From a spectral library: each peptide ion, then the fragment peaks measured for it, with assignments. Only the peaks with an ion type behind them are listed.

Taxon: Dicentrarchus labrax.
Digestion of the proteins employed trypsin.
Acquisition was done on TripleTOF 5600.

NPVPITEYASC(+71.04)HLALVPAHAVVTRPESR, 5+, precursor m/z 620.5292
102.055 8 E immonium
110.071 11 H immonium
175.117 10 y1
183.149 39 internal PI-CO
195.075 23 b2-NH3
211.144 20 internal PI
212.104 33 b2
231.097 13 internal TE
262.152 28 y2
293.160 10 b3-H2O
294.143 88 b3-NH3
311.171 100 b3
394.159 10 internal TEY
399.142 9 internal SC(+71.04)H
440.577 11 y12^3
472.268 9 y8^2
488.242 16 y4
576.325 15 y10^2
660.365 81 y12^2
705.372 18 y19^3
709.895 21 y13^2
775.376 39 b14-H2O^2
783.417 25 y21^3
827.444 14 y7-NH3
858.495 28 y16^2
926.499 8 y8-NH3
1014.551 24 y9
1057.563 14 y19^2
1531.850 23 y14
1602.900 54 y15
1853.043 9 y17
2185.166 15 y20
2578.299 66 y23
2691.422 13 y24
2788.448 67 y25
Match probability: 0.99

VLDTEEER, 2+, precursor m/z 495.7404
185.167 10 a2
213.160 19 b2
304.156 2 y2
328.183 4 b3
486.733 5 precursor-H2O^2
562.239 6 y4
663.286 13 y5
761.285 2 y6-NH3
778.325 100 y6
891.406 22 y7
Match probability: 0.99

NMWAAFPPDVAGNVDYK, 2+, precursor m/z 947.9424
159.091 2 W immonium
218.096 2 a2
246.094 3 b2
310.171 3 y2
409.207 1 internal PPDV
415.141 1 b3-NH3
425.204 1 y3
432.170 9 b3
486.179 2 b4-NH3
503.206 8 b4
524.278 1 y4
546.248 2 a5
557.219 5 b5-NH3
574.247 14 b5
587.797 1 y11^2
638.315 1 y5
693.318 3 a6
695.336 4 y6
704.283 8 b6-NH3
721.310 16 b6
766.380 4 y7
825.409 2 y15^2
980.457 2 y9
1077.522 7 y10
1156.570 3 y11-H2O
1174.576 100 y11
1321.640 20 y12
1392.670 11 y13
1463.712 9 y14
Match probability: 0.99